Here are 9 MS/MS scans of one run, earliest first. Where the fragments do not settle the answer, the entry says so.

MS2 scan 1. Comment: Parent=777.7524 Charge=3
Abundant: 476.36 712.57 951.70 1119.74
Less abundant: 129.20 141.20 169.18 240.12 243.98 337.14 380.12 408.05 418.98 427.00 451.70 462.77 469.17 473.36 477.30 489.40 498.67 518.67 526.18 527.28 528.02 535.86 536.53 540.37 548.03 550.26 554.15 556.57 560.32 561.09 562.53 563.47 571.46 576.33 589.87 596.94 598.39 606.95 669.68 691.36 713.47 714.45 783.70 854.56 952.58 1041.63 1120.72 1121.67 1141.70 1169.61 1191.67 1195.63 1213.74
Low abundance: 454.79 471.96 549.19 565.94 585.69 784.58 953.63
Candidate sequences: no reliable match

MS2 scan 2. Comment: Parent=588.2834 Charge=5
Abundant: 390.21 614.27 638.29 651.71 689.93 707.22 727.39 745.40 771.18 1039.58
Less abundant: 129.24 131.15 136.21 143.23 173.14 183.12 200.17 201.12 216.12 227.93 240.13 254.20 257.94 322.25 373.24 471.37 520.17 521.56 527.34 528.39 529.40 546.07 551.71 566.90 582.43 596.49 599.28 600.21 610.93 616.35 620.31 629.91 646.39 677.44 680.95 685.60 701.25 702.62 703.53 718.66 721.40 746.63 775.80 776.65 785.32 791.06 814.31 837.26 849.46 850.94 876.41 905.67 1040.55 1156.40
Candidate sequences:
  ISAVQKDEN(+0.98)GADKQVNSIYMMSHSGAR (prob. 60%)
  ISAVQKDENGADKQVN(+0.98)SIYMMSHSGAR (prob. 25%)
  none of these (prob. 15%)
These differ only in where the modification sits.
From protein: DNA-directed RNA polymerase subunit beta' (rpoC, A9W8N9)
Protein positions: 711-737
Annotated peaks under the best match: 390.21 [y4], 527.34 [y5], 614.27 [y6], 745.40 [y7], 876.41 [y8], 1039.58 [y9], 620.31 [y11²⁺], 677.44 [y12²⁺], 791.06 [y14²⁺], 651.71 [y18³⁺], 689.93 [y19³⁺], 771.18 [y21³⁺], 201.12 [b2], 183.12 [b2-H2O], 254.20 [b3-H2O], 173.14 [a2], 373.24 [y4-NH3 or y7²⁺], 136.21 [imm(Y)], 1040.55 [y9 M+1]

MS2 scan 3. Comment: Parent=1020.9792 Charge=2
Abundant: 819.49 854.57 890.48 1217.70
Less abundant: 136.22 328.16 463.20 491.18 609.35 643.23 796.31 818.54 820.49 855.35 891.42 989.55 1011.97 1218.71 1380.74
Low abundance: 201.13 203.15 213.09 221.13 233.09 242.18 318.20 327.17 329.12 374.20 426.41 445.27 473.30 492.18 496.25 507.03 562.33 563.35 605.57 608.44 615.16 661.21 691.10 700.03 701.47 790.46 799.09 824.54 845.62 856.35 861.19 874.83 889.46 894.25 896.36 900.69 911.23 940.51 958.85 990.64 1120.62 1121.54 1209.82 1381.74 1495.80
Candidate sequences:
  YGLPN(+0.98)DYPMVAPNYAAQR (prob. 95%)
Explained intensity: 66%
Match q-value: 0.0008
From protein: MucR family transcriptional regulator (BK022_02285, A0A1S1PA01)
Protein positions: 109-126
Annotated peaks: 374.20 [y3], 445.27 [y4], 608.44 [y5], 819.49 [y7], 890.48 [y8], 989.55 [y9], 1120.62 [y10], 1217.70 [y11], 609.35 [y11²⁺], 1380.74 [y12], 1495.80 [y13], 854.57 [y15²⁺], 221.13 [b2], 661.21 [b6], 203.15 [b2-H2O], 643.23 [b6-H2O], 796.31 [a7], 1011.97 [parent-H2O²⁺], 820.49 [y7 M+1], 891.42 [y8 M+1], 990.64 [y9 M+1], 1121.54 [y10 M+1], 1218.71 [y11 M+1], 1381.74 [y12 M+1]

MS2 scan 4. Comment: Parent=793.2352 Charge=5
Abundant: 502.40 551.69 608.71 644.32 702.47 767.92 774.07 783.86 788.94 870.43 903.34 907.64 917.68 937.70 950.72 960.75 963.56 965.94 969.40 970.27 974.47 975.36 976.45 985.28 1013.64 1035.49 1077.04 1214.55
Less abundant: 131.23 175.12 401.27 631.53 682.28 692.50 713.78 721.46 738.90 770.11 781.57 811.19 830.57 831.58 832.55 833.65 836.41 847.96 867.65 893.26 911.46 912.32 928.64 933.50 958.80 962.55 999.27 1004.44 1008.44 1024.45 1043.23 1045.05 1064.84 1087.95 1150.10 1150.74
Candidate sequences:
  LTATAVRVPVFIGHAEAVNVEFERPISPEQATEILR selected as M+2 (prob. 80%)
  LTATAVRVPVFIGHAEAVN(+0.98)VEFERPISPEQATEILR selected as M+1 (prob. 10%)
A deamidated peptide is hard to tell from a heavier isotope of the unmodified one.
From protein: Aspartate-semialdehyde dehydrogenase (asd, B7KQK4)
Protein positions: 229-264
Annotated peaks under the best match: 175.12 [y1], 401.27 [y3], 631.53 [y5], 702.47 [y6], 830.57 [y7], 1064.84 [y18²⁺], 1150.10 [y20²⁺], 1214.55 [y21²⁺], 985.28 [y26³⁺], 1008.44 [b10], 867.65 [b17²⁺], 974.47 [b19²⁺], 1087.95 [b21²⁺]

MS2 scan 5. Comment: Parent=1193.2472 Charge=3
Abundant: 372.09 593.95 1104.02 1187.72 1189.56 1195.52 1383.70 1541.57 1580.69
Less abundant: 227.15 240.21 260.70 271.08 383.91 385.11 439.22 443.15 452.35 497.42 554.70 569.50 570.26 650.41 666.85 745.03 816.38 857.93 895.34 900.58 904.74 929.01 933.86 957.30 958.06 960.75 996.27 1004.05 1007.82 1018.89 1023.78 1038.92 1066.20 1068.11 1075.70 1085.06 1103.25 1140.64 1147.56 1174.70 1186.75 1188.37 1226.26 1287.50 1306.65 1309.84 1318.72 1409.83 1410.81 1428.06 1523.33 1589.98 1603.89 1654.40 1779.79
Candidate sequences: unknown

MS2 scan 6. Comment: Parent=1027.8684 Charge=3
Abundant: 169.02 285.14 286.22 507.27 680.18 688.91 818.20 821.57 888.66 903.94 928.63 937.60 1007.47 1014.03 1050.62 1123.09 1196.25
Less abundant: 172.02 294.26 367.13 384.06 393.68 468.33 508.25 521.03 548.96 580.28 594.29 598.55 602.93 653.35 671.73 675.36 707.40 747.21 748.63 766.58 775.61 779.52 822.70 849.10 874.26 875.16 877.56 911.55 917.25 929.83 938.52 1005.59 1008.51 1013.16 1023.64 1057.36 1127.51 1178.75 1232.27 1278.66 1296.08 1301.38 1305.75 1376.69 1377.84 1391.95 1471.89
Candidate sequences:
  NGIVYTLDRTDGALVSANK(+43.01)LDDTVNVFK (prob. 65%)
  none of these (prob. 35%)
Annotated peaks: 294.26 [y2], 507.27 [y4], 707.40 [y6], 937.60 [y8], 1050.62 [y9], 888.66 [y16²⁺], 172.02 [b2], 285.14 [b3], 384.06 [b4], 1305.75 [b12], 653.35 [b12²⁺], 1376.69 [b13], 688.91 [b13²⁺], 874.26 [b17²⁺], 367.13 [b4-NH3], 1007.47 [b19-H2O²⁺], 508.25 [y4 M+1]

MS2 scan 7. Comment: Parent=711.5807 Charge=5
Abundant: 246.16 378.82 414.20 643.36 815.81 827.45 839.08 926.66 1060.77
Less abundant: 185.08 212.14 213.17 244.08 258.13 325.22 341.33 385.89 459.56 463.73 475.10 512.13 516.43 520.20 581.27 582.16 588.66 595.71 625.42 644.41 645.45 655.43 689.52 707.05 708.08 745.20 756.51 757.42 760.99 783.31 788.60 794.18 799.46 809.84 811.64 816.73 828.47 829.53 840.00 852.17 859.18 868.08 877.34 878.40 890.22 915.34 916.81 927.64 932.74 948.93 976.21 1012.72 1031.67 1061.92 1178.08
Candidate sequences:
  HGFTSLLAVIAPNLPC(+57.02)KPNTLMFN(+0.98)KVTINDAR (prob. 90%)
Explained intensity: 58%
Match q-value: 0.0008
From protein: 5,6,7,8-tetrahydromethanopterin hydro-lyase (Mchl_2169, B7KXE2)
Protein positions: 47-78
Annotated peaks: 246.16 [y2], 475.10 [y4], 689.52 [y6], 788.60 [y7], 1031.67 [y9], 516.43 [y9²⁺], 655.43 [y11²⁺], 868.08 [y15²⁺], 1060.77 [y18²⁺], 745.20 [y19³⁺], 783.31 [y20³⁺], 815.81 [y21³⁺], 839.08 [y22³⁺], 643.36 [b6], 756.51 [b7], 378.82 [b7²⁺], 827.45 [b8], 414.20 [b8²⁺], 926.66 [b9], 463.73 [b9²⁺], 625.42 [b6-H2O], 644.41 [b6 M+1], 757.42 [b7 M+1], 828.47 [b8 M+1], 927.64 [b9 M+1]

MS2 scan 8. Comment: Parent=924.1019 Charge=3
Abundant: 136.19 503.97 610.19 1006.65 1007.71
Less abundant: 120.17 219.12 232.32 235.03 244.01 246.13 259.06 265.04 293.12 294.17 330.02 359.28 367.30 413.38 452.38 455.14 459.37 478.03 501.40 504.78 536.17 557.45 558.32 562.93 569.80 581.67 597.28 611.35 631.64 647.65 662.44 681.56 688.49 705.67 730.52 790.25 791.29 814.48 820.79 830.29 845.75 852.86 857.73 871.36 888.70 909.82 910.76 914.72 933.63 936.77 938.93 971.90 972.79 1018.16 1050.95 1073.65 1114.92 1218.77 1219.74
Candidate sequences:
  LGTDQ(+0.98)AQDTTVYEEPDPGFFVNIGR (prob. 65%)
  LGTDQAQ(+0.98)DTTVYEEPDPGFFVNIGR (prob. 20%)
  none of these (prob. 15%)
Annotated peaks under the best match: 232.32 [y2], 459.37 [y4], 558.32 [y5], 705.67 [y6], 1006.65 [y9], 503.97 [y9²⁺], 1218.77 [y11], 610.19 [y11²⁺], 820.79 [y14²⁺], 830.29 [b8], 688.49 [y6-NH3], 120.17 [imm(F)], 136.19 [imm(Y)], 1007.71 [y9 M+1]

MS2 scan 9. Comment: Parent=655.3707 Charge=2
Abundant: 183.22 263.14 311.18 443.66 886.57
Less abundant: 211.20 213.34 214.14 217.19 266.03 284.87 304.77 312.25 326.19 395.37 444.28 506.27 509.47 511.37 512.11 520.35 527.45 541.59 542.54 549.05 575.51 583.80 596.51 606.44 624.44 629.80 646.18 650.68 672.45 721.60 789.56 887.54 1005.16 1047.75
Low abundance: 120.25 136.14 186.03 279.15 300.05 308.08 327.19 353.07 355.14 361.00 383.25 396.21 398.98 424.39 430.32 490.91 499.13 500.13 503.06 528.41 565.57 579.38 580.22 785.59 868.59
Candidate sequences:
  (+43.01)-GLPLPPGMKLPF (prob. 40%)
  none of these (prob. 60%)
Annotated peaks: 263.14 [y2], 789.56 [y7], 395.37 [y7²⁺], 886.57 [y8], 443.66 [y8²⁺], 214.14 [b2], 311.18 [b3], 424.39 [b4], 1047.75 [b10], 646.18 [parent-H2O²⁺], 120.25 [imm(F)], 887.54 [y8 M+1]

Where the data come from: The analysed material came from Methylorubrum extorquens PA1. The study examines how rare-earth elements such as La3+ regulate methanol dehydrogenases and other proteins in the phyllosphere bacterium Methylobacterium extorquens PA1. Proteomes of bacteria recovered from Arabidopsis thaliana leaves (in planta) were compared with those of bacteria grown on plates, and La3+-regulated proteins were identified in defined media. Sample conditions: strain: PA1; material: bacterial cells. Protein cleavage by trypsin. Run on Orbitrap Fusion, fragmented with HCD. Fragment m/z values are accurate only to about 0.5.